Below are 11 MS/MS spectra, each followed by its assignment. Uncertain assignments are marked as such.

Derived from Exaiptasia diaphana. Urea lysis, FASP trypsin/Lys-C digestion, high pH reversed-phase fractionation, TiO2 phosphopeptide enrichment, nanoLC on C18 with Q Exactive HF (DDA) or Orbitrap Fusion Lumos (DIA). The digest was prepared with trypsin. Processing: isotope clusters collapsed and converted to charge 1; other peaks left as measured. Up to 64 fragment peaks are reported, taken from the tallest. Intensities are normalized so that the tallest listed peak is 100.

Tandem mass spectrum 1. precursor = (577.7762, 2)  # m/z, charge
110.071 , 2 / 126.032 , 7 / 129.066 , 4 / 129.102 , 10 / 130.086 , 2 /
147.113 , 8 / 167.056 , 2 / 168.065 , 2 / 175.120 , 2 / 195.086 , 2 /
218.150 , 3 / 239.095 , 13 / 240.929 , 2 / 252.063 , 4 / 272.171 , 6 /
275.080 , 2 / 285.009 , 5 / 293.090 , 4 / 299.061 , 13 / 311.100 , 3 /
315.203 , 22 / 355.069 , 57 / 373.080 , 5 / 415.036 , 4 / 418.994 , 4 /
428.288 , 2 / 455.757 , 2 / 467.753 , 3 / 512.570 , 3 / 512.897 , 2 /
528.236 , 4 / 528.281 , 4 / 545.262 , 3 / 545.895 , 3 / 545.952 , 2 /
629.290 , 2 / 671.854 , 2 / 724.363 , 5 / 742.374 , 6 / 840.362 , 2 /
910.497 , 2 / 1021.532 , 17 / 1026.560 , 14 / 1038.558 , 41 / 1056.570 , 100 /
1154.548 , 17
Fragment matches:
147.113 y1
218.150 y2
315.203 y3
428.288 y4
129.102 y1-H2O
130.086 y1-NH3
629.290 b6-H3PO4
742.374 b7-H3PO4
1154.548 parent
Best match: S[Phospho]STENKIPAK
ID confidence: likely, 70%
Competing matches: SS[Phospho]TENKIPAK (unlikely, 10%); SST[Phospho]ENKIPAK (unlikely, 5%)
Protein: PWWP domain-containing protein (A0A913X7W2); Organism: Exaiptasia diaphana; Measured neutral mass: 1153.538 Da

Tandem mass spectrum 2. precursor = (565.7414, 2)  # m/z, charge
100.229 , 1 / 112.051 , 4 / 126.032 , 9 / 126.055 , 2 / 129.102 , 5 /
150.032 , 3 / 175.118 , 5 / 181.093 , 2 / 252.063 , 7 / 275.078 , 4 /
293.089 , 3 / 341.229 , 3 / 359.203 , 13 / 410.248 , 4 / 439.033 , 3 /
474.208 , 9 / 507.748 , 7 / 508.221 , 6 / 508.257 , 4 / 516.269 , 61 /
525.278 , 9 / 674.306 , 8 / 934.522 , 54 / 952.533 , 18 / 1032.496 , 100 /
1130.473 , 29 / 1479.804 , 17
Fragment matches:
175.118 y1
359.203 y3
341.229 b3
508.221 b4
525.278 y5-H3PO4
410.248 b4-H3PO4
674.306 b6-H3PO4
1130.473 parent
Best match: LARS[Phospho]PS[Phospho]PSR
ID confidence: probable, 90%
Modifications: phosphorylation on S4 and phosphorylation on S6; Monoisotopic mass: 1129.4682 Da; Intensity explained: 20%; Protein: CWF21 domain-containing protein (A0A913WSW5); Organism: Exaiptasia diaphana; Measured neutral mass: 1129.468 Da; Order not shown by the fragments: L1-R3, P5-S6, P7-S8

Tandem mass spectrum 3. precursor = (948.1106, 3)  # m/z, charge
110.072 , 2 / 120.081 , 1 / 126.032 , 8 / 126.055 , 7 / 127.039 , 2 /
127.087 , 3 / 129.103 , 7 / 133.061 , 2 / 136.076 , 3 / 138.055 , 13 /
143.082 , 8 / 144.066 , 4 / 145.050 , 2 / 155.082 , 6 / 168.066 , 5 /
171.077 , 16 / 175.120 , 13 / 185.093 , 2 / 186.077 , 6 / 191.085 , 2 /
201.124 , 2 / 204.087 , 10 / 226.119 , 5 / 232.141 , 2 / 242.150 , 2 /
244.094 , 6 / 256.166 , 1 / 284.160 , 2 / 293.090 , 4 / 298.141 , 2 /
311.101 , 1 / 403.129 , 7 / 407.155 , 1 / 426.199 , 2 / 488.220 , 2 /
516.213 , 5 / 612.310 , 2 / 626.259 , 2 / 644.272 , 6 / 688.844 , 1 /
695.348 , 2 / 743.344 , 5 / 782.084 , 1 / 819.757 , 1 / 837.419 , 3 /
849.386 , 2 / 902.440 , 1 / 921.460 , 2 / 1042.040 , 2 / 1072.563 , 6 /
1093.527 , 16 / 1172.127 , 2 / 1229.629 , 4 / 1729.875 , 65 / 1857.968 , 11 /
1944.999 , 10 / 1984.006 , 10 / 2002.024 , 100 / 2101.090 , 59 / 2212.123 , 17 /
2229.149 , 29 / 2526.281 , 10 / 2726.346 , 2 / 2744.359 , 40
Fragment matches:
175.120 y1
1072.563 y10
1729.875 y16
1857.968 y17
1944.999 y18
2002.024 y19
2101.090 y20
2229.149 y21
819.757 y23+++
1984.006 y19-H2O
1042.040 y20-H2O++
2212.123 y21-NH3
2526.281 y24-H2O
403.129 b4-H3PO4
516.213 b5-H3PO4
644.272 b6-H3PO4
743.344 b7-H3PO4
185.093 internal PS
201.124 internal IS
242.150 internal LQ
Best match: S[Phospho]MSDLQVGSKPSTSREPISSSSPLER
ID confidence: possible, 50%
Competing matches: SMS[Phospho]DLQVGSKPSTSREPISSSSPLER (possible, 40%)
Measured neutral mass: 2841.310 Da

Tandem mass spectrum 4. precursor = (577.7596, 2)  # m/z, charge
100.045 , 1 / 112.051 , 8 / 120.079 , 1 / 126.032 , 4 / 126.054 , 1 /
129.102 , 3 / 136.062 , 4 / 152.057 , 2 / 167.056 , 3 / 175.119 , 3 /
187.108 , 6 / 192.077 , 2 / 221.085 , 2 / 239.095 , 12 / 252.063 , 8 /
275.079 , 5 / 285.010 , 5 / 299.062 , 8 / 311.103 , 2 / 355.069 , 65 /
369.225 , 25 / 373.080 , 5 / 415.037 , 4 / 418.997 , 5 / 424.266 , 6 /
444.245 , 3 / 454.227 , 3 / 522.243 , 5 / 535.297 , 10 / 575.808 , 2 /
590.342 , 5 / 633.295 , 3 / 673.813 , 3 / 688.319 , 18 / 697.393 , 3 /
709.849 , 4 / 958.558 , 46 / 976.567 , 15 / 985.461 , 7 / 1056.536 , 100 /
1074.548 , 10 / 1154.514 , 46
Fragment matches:
175.119 y1
369.225 y3
522.243 b4
535.297 y5-H3PO4
424.266 b4-H3PO4
688.319 b6-H3PO4
1154.514 parent
Best match: VVRS[Phospho]PS[Phospho]PPR
ID confidence: probable, 90%
Modifications: phosphorylation on S4 and phosphorylation on S6; Monoisotopic mass: 1153.5046 Da; Intensity explained: 24%; Protein: CWF21 domain-containing protein (A0A913WSW5); Organism: Exaiptasia diaphana; Measured neutral mass: 1153.505 Da; Order not shown by the fragments: V1-S4, P5-S6

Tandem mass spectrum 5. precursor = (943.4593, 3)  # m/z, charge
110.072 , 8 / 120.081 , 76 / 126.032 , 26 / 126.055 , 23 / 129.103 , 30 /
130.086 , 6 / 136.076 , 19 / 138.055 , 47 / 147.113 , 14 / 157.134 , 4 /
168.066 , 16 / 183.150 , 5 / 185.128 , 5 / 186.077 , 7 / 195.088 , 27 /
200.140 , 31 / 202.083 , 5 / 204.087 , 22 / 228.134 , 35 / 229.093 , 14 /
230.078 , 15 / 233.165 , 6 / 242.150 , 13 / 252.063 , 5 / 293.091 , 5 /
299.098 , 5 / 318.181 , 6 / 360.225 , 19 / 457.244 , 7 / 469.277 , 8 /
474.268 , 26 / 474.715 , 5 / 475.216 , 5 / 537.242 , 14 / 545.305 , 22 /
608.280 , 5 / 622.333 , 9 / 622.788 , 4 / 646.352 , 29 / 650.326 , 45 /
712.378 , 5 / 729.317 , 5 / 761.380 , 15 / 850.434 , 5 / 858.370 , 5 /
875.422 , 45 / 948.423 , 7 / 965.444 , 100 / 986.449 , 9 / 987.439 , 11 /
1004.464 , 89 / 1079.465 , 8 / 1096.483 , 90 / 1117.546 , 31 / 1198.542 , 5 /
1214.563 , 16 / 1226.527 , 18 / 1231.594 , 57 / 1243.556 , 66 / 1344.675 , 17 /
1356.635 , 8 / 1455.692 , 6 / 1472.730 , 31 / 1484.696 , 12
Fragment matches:
147.113 y1
360.225 y3
474.268 y4
545.305 y5
646.352 y6
761.380 y7
875.422 y8
1004.464 y9
1117.546 y10
1231.594 y11
1344.675 y12
1472.730 y14
195.088 b2
537.242 b5
650.326 b6
965.444 b9
1096.483 b10
1243.556 b11
1356.635 b12
1484.696 b14
129.103 y1-H2O
130.086 y1-NH3
457.244 y4-NH3
986.449 y9-H2O
987.439 y9-NH3
1214.563 y11-NH3
948.423 b9-NH3
474.715 b9-NH3++
1079.465 b10-NH3
1226.527 b11-NH3
622.333 a6
157.134 internal AI-CO
185.128 internal AI
200.140 internal NI-CO
202.083 internal SN
228.134 internal NI
229.093 internal NN
230.078 internal DN
242.150 internal IGA
318.181 internal FIG
110.072 immonium H
120.081 immonium F
475.216 b9-NH3++ isotope
Best match: GHLDNISNNMFIGAINIENDTANNVK
ID confidence: confident, 99%
Modifications: none; Monoisotopic mass: 2827.3559 Da; Intensity explained: 82%; Protein: Aconitate hydratase, mitochondrial (A0A913X5C2); Organism: Exaiptasia diaphana; Measured neutral mass: 2827.356 Da; Order not shown by the fragments: G1-H2, L3-N5, S7-N9, G13-A14, N24-V25

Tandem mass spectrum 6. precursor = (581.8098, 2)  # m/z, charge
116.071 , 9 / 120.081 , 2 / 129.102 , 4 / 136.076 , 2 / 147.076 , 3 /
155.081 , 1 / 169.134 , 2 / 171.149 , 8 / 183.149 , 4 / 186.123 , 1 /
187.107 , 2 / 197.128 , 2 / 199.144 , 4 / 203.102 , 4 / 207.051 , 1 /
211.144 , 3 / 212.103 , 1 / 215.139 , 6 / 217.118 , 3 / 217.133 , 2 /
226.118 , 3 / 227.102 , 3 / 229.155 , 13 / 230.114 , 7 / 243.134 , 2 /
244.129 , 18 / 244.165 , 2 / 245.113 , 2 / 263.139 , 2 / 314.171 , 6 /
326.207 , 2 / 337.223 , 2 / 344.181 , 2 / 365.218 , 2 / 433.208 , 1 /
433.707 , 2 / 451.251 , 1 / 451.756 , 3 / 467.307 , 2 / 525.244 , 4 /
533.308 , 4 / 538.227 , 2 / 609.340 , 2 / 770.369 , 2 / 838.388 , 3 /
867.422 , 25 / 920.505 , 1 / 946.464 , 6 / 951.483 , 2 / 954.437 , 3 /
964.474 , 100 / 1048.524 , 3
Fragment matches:
867.422 y9
964.474 y10
199.144 b2
129.102 y1-H2O
229.155 y2-NH3
946.464 y10-H2O
171.149 a2
155.081 internal PG
169.134 internal VP-CO
187.107 internal SV
197.128 internal VP
226.118 internal PGA
Best match: VVPGAM[Oxidation]TASSVK
ID confidence: possible, 60%
Measured neutral mass: 1161.605 Da

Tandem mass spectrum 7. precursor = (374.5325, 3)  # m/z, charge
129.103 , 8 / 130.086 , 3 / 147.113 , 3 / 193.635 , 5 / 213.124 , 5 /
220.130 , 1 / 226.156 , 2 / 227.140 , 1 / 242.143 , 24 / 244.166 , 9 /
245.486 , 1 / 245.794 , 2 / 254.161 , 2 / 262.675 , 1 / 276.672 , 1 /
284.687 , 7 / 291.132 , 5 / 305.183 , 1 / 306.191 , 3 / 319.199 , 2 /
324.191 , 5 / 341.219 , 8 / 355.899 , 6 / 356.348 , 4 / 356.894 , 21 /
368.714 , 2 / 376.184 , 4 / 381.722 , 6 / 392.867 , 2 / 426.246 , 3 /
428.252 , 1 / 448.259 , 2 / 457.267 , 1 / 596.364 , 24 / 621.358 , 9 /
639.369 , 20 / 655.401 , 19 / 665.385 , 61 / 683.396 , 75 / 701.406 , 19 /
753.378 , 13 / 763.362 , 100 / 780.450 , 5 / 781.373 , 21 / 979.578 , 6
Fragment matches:
147.113 y1
244.166 y2
341.219 y3
428.252 y4
291.132 b4++
781.373 b6
129.103 y1-H2O
130.086 y1-NH3
226.156 y2-H2O
227.140 y2-NH3
324.191 y3-NH3
242.143 b4-H3PO4++
596.364 b5-H3PO4
683.396 b6-H3PO4
763.362 b6-H2O
780.450 b7-H3PO4
753.378 a6
Best match: RRTS[Phospho]LSPPK
ID confidence: likely, 75%
Competing matches: RRT[Phospho]SLSPPK (unlikely, 25%)
Protein: FERM domain-containing protein (A0A913XEA2); Organism: Exaiptasia diaphana; Measured neutral mass: 1120.576 Da

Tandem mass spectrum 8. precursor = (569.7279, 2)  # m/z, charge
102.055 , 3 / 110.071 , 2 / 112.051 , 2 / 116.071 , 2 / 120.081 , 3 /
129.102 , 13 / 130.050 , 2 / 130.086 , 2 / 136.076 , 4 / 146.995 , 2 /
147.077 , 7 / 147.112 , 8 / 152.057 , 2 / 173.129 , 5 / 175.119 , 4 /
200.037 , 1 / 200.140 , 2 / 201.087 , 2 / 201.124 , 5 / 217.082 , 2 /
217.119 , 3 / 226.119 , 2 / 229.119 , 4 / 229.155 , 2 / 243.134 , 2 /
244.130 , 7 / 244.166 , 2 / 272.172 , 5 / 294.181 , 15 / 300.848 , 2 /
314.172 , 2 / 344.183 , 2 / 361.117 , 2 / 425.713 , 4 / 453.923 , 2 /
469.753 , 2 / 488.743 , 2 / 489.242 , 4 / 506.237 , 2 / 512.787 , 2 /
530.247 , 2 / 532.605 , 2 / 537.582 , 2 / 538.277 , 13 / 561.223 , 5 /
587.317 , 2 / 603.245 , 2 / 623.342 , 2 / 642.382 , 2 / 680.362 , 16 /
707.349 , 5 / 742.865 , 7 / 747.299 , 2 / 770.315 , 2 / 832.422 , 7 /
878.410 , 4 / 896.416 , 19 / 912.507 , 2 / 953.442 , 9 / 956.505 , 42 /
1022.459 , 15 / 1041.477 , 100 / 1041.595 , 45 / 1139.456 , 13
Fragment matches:
147.112 y1
294.181 y2
623.342 y5
680.362 y6
129.102 y1-H2O
130.086 y1-NH3
896.416 y8-H3PO4
953.442 y9-H3PO4
361.117 b4-H3PO4
747.299 b8-H3PO4
561.223 parent-NH3++
102.055 immonium E
120.081 immonium F
Best match: SGS[Phospho]M[Oxidation]GSLEFK
ID confidence: probable, 90%
Competing matches: S[Phospho]GSM[Oxidation]GSLEFK (unlikely, 10%)
Modifications: phosphorylation on S3 and oxidation on M4; Monoisotopic mass: 1137.4413 Da; Intensity explained: 22%; Protein: Rap-GAP domain-containing protein (A0A913YFM2); Organism: Exaiptasia diaphana; Measured neutral mass: 1137.441 Da; Order not shown by the fragments: S1-M4, S6-E8

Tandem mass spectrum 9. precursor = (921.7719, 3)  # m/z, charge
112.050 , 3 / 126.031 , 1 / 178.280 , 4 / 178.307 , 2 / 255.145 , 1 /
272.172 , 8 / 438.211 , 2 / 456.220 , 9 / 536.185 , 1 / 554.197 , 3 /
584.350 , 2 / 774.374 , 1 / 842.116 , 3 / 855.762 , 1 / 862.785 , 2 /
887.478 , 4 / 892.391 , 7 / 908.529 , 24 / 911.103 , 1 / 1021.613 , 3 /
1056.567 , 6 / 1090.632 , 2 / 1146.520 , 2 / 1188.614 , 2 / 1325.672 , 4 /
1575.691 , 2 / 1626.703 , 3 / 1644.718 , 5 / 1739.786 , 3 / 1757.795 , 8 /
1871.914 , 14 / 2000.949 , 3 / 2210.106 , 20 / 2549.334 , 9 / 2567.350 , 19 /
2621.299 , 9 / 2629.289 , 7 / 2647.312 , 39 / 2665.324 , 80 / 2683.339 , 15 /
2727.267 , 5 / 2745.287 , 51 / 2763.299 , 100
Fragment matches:
272.172 y2
584.350 y5
908.529 y8
1021.613 y9
1188.614 y10
1325.672 y11
1871.914 y17
2210.106 y21
554.197 b4
892.391 b8
1575.691 b15
255.145 y2-NH3
1090.632 y10-H3PO4
887.478 y17-H3PO4++
1056.567 y21-H3PO4++
456.220 b4-H3PO4
536.185 b4-H2O
1644.718 b16-H3PO4
1757.795 b17-H3PO4
2763.299 parent
Best match: ERTS[Phospho]PLGAPGSTFGHS[Phospho]LPNLQAIPR
ID confidence: probable, 85%
Competing matches: ERT[Phospho]SPLGAPGSTFGHS[Phospho]LPNLQAIPR (unlikely, 5%)
Modifications: phosphorylation on S4 and phosphorylation on S16; Monoisotopic mass: 2762.2942 Da; Intensity explained: 46%; Protein: Histone deacetylase (A0A913YBR8); Organism: Exaiptasia diaphana; Measured neutral mass: 2762.294 Da; Order not shown by the fragments: E1-S4, P5-A8, P9-G14, P18-L20, Q21-I23, P24-R25

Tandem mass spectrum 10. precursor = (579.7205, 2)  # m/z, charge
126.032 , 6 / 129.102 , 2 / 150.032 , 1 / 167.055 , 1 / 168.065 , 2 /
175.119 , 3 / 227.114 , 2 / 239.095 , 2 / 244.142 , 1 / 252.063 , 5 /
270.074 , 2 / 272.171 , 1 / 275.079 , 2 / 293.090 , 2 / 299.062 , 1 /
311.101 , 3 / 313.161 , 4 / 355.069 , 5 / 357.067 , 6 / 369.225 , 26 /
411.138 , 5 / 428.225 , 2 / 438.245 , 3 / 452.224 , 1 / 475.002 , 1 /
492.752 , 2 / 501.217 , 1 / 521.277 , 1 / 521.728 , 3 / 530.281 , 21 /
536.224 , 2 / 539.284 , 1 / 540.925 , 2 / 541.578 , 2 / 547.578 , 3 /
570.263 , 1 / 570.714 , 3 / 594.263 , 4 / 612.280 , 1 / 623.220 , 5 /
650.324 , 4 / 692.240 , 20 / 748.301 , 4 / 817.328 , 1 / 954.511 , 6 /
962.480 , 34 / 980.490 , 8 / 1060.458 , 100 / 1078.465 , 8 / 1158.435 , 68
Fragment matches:
175.119 y1
272.171 y2
369.225 y3
536.224 y4
748.301 y6
244.142 b2
411.138 b3
623.220 b5
438.245 y4-H3PO4
650.324 y6-H3PO4
817.328 y7-H3PO4
227.114 b2-NH3
313.161 b3-H3PO4
692.240 b6-H3PO4
570.714 parent-H2O++
1158.435 parent
Best match: SRS[Phospho]PDS[Phospho]PPR
ID confidence: confident, 99%
Modifications: phosphorylation on S3 and phosphorylation on S6; Monoisotopic mass: 1157.4268 Da; Intensity explained: 38%; Protein: RRM domain-containing protein (A0A913Y9K3); Organism: Exaiptasia diaphana; Measured neutral mass: 1157.426 Da; Order not shown by the fragments: S1-R2, P4-D5

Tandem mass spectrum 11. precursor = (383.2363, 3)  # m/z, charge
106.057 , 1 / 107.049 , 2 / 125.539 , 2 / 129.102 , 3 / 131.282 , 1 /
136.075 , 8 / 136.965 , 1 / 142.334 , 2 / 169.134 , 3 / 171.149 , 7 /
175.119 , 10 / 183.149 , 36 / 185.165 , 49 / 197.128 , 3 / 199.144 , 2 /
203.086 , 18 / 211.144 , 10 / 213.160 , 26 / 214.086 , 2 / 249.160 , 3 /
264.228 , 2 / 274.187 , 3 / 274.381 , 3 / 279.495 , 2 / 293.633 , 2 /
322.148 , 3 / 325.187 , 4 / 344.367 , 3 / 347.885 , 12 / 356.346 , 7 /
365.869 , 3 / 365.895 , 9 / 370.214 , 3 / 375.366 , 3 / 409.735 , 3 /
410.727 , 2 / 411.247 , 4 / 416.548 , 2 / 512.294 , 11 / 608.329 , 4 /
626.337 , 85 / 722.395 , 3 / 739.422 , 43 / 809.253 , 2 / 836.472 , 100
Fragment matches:
175.119 y1
274.187 y2
411.247 y3
512.294 y4
626.337 y5
739.422 y6
370.214 y6++
836.472 y7
279.495 y7+++
213.160 b2
608.329 y5-H2O
722.395 y6-NH3
409.735 y7-H2O++
185.165 a2
169.134 internal VP-CO
171.149 internal VV-CO
183.149 internal PI-CO
197.128 internal VP
199.144 internal VV
211.144 internal PI
325.187 internal PIN
Best match: LVVPINTHVR
ID confidence: confident, 99%
Modifications: none; Monoisotopic mass: 1146.6873 Da; Intensity explained: 81%; Protein: Cytochrome c oxidase subunit 2 (coii, T2L1X9); Organism: Exaiptasia diaphana; Measured neutral mass: 1146.687 Da; Order not shown by the fragments: L1-V2